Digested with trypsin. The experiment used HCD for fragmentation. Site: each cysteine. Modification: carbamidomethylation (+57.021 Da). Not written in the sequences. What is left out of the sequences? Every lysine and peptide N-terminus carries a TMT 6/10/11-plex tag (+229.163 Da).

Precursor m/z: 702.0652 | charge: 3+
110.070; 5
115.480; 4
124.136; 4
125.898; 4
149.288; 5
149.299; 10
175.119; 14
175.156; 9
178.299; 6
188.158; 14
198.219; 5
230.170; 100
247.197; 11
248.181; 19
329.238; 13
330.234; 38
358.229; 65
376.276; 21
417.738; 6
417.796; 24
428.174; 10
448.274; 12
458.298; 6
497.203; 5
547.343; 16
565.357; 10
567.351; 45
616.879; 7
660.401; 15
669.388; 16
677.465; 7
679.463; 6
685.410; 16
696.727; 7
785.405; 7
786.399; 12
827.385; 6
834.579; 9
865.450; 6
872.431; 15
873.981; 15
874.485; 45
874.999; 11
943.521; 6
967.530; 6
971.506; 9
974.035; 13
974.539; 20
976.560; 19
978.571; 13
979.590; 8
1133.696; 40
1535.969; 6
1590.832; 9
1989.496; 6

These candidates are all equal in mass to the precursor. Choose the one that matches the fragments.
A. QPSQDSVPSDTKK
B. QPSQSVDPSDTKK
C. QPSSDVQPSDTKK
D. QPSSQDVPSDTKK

Option A. b and y ions with a match: 12 for A, 8 for B, 8 for C and 10 for D.

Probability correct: 99%
Peak annotations: 376.276 [y1], 834.579 [y3], 417.796 [y3 2+], 1133.696 [y6], 567.351 [y6 2+], 616.879 [y7 2+], 660.401 [y8 2+], 873.981 [y12 2+], 358.229 [b1], 785.405 [b5], 872.431 [b6], 971.506 [b7], 330.234 [a1], 230.170 [cleaved tag]